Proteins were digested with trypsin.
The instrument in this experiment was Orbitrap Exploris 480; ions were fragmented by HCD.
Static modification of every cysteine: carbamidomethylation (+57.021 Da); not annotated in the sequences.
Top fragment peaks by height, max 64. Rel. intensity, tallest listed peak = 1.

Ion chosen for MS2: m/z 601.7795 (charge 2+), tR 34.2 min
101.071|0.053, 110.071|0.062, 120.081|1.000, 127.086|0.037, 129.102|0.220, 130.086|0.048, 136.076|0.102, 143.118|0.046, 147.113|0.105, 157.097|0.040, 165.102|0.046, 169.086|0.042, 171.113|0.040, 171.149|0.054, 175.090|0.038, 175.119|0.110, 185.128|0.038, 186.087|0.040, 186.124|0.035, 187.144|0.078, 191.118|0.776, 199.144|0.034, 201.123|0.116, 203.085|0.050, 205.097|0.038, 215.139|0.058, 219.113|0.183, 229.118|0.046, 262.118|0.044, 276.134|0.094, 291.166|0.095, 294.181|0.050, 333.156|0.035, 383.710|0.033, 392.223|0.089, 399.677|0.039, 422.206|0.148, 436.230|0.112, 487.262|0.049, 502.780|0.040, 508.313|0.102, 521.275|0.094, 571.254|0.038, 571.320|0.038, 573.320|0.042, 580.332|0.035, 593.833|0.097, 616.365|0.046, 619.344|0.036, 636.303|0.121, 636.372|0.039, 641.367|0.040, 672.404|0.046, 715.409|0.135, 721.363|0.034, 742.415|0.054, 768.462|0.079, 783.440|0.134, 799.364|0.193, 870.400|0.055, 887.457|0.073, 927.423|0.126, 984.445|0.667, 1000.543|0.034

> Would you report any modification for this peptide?
Modifications to report: none.

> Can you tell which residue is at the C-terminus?
It is lysine (K).

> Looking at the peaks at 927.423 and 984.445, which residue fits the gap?
Gap of 57.022 observed, consistent with residue mass 57.021 for glycine (G).

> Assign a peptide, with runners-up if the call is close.
  AFGGAYDVMGSK (high)

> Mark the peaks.
120.081 [imm. F]; 129.102 [y_1-H2O]; 130.086 [y_1-NH3]; 136.076 [imm. Y]; 147.113 [y_1]; 186.087 [internal GGA]; 191.118 [a_2]; 205.097 [internal FG]; 219.113 [b_2]; 262.118 [internal FGG]; 276.134 [b_3]; 291.166 [y_3]; 333.156 [b_4]; 422.206 [y_4]; 521.275 [y_5]; 636.303 [y_6]; 799.364 [y_7]; 870.400 [y_8]; 927.423 [y_9]; 984.445 [y_10]

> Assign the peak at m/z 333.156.
Assignment for m/z 333.156: b_4, i.e. the first 4 residues (AFGG), charge 1+.

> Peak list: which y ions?
y1, y3, y4, y5, y6, y7, y8, y9 and y10.